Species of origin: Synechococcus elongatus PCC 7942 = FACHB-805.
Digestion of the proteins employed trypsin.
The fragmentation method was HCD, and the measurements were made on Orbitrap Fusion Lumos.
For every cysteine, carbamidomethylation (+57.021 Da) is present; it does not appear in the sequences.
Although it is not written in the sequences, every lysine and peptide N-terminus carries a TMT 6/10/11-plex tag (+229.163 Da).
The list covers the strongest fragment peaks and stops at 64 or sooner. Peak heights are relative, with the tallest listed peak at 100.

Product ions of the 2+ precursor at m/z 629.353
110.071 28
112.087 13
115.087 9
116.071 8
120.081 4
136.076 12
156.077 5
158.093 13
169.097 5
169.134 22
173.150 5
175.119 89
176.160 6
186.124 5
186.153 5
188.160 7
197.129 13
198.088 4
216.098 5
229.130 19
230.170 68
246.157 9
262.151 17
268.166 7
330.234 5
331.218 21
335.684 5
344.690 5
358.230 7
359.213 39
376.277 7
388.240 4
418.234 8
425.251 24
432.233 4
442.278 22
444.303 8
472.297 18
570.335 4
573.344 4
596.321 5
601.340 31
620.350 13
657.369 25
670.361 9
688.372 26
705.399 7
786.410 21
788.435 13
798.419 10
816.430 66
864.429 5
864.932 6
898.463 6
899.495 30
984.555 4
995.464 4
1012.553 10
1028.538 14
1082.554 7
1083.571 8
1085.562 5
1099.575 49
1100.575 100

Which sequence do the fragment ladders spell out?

The 2+ precursor at m/z 629.353 corresponds to a neutral mass of 1256.691 Da.

We read the y series from the C-terminus, starting from water plus a proton (19.018):
y1 175.119: +156.101 = R
y2 246.157: +71.038 = A
y4 442.278: +196.121 = a gap that could be P + V
y5 570.335: +128.057 = Q
y6 657.369: +87.034 = S
y7 786.410: +129.041 = E
y8 899.495: +113.085 = L/I
MH+ minus the last y ion: 358.20 = E with the terminal +229.16

From a start of one proton (1.007), the b ions read from the N-terminal end:
b1 359.213: +358.206 = E with the terminal +229.16
b2 472.297: +113.084 = L/I
b3 601.340: +129.043 = E
b4 688.372: +87.032 = S
b5 816.430: +128.058 = Q
b7 1012.553: +196.123 = a gap that could be P + V
Step from the last b ion to MH+ less water: 227.14 = a gap that could be A + R, or L/I + N, or Q + V

Putting the steps together: ELESQ[196.123 Da]AR. This is not a full sequence. Read L as L or I.

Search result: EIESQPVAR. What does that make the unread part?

PV weighs 196.121, for the gap of 196.123.
Calculated mass 1256.693 Da; observed 1256.691 Da.

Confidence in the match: 99%
Annotated peaks: 175.119: y_1, 230.170: cleaved tag, 816.430: b_5, 359.213: b_1, 601.340: b_3, 899.495: y_8, 688.372: b_4, 657.369: y_6, 425.251: y_4-NH3, 169.134: int. PV-CO, 442.278: y_4, 331.218: a_1, 786.410: y_7, 229.130: y_2-NH3, 472.297: b_2, 158.093: y_1-NH3, 788.435: a_5, 197.129: int. PV, 112.087: immonium R-NH3, 620.350: parent-H2O^2+, 1012.553: b_7, 798.419: b_5-H2O, 246.157: y_2, 670.361: b_4-H2O, 444.303: a_2, 268.166: int. PVA, 216.098: int. SQ, 570.335: y_5, 198.088: int. SQ-H2O, 573.344: a_3, 984.555: a_7